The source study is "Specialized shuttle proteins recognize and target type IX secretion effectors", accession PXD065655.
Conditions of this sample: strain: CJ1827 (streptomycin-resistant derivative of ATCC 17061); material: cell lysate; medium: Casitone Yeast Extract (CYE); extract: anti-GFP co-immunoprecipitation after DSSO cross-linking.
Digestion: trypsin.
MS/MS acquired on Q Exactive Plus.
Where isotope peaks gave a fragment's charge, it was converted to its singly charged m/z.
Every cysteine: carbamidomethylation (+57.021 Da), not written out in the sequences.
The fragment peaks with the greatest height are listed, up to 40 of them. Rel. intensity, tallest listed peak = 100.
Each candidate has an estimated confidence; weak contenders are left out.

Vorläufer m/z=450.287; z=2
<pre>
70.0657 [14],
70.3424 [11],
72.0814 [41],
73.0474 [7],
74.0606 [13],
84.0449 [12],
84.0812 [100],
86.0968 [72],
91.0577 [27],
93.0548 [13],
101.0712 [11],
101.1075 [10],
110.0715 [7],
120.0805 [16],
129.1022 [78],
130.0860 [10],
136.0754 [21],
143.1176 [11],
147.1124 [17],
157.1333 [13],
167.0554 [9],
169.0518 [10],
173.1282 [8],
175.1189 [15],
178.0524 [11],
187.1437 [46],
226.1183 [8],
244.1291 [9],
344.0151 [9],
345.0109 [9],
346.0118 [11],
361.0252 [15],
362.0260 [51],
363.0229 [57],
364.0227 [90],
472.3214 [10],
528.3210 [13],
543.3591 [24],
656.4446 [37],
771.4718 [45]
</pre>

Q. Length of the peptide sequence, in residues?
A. A total of 8 residues.

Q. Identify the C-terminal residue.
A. That is arginine (R).

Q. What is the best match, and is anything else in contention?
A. KDIALAIR
Reliability: almost certain, 99%

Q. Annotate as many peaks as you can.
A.
y1	175.1189
y4	472.3214
y5	543.3591
y6	656.4446
y7	771.4718
b2	244.1291
b2-H2O	226.1183
a1	101.1075
K-NH3 immonium	84.0812
L/I immonium	86.0968

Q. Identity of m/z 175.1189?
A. The signal at m/z 175.1189 is annotated y1: the last residue (R), charge 1+.